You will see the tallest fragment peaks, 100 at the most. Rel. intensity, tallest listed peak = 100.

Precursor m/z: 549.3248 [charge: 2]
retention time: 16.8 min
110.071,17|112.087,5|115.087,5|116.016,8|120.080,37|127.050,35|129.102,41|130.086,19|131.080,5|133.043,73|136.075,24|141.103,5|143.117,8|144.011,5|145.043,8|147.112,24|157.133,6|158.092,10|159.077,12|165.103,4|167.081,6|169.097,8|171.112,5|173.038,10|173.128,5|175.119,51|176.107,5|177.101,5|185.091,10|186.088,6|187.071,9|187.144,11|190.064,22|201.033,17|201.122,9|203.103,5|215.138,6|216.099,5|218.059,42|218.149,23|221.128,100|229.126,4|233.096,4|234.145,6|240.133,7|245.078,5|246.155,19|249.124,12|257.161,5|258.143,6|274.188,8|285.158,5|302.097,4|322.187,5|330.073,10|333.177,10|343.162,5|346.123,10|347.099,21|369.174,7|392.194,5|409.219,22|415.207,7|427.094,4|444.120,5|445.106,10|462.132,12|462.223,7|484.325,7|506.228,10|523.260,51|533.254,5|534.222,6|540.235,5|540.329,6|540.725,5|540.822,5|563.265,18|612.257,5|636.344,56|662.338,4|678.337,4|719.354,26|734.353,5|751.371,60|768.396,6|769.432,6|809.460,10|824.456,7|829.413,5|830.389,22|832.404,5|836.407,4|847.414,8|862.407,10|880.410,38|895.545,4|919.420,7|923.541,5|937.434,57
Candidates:
  ASIGREPIVR (highly likely)
Molecular formula: C47H84N16O14 | Theoretical neutral mass: 1096.6353 Da | Matched intensity: 8% | Bond coverage: 4 of 9 | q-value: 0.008 | Precursor neutral mass: 1096.635 Da
Peak labels:
m/z 175.119: y1
m/z 159.077: b2
m/z 158.092: y1-NH3
m/z 809.460: y7-NH3
m/z 274.188: y2
m/z 484.325: y4
m/z 257.161: y2-NH3
m/z 131.080: a2
m/z 112.087: immonium R-NH3
m/z 923.541: b9
Probable second peptide in the scan: TFQGVTEDAK (2+, m/z 548.27): y1 147.112, y2 218.149, b2 249.124, y3 333.177, y4 462.223, y5 563.265, y6 662.338, y7 719.354, y8 847.414

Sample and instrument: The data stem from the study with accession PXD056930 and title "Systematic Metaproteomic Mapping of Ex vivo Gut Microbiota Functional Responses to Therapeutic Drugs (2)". Recorded for this sample: organism: human gut metagenome; material: feces (ex vivo cultured gut microbiota). The enzyme used for digestion was trypsin. Acquisition: HCD on Orbitrap Exploris 480.